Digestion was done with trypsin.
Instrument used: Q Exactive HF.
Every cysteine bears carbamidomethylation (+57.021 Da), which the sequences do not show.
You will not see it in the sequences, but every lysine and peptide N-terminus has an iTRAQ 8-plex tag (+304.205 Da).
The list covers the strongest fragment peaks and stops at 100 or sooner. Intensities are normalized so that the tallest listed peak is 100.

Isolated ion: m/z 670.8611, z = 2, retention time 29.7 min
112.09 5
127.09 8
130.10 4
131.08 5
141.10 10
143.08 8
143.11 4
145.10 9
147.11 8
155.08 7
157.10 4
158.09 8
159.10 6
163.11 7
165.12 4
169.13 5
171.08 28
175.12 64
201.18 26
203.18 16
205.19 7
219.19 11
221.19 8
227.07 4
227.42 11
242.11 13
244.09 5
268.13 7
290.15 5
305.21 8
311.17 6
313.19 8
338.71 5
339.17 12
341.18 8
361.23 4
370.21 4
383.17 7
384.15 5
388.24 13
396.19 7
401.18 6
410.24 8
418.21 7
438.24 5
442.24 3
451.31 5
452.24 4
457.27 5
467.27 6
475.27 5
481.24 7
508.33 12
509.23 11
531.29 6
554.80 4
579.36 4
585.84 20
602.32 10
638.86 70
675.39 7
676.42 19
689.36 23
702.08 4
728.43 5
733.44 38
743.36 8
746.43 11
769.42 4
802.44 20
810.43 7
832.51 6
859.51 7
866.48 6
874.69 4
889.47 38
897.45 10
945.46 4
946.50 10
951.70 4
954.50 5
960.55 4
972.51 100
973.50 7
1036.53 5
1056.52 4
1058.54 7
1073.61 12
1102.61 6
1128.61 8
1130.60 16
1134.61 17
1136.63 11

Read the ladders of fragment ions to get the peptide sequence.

Given a precursor m/z of 670.8611 and a charge of 2+, the neutral mass equals 1339.708 Da.

y series read C-terminus first; origin at water plus a proton (19.018):
y1 175.12: +156.10 = R
y2 290.15: +115.03 = D
y3 418.21: +128.06 = Q
y4 531.29: +113.08 = L/I
y5 602.32: +71.03 = A
y6 689.36: +87.04 = S
y7 802.44: +113.08 = L/I
y8 889.47: +87.03 = S
Delta (MH+ - last y): 451.24 = M(+15.99) with the terminal +304.21

b ladder, starting at 1.007 for a proton, read from the N-terminus:
b1 452.24: +451.23 = M(+15.99) with the terminal +304.21
b 810.43: +358.19 = an unassigned stretch

The peptide that matches is M(ox)SLSAIQDR, with a calculated mass of 1339.707 Da. The mass differences alone cannot distinguish L from I.

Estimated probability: 99%
Peak identities: {"p-CH4SO²⁺": 638.86, "y1": 175.12, "y8": 889.47, "y6": 689.36, "y7": 802.44, "y5": 602.32, "y1-NH3": 158.09, "y3": 418.21, "b6-CH4SO": 859.51, "b5": 810.43, "y3-NH3": 401.18, "y4": 531.29, "b8-CH4SO": 1102.61, "imm. R-NH3": 112.09, "y2": 290.15, "b1": 452.24}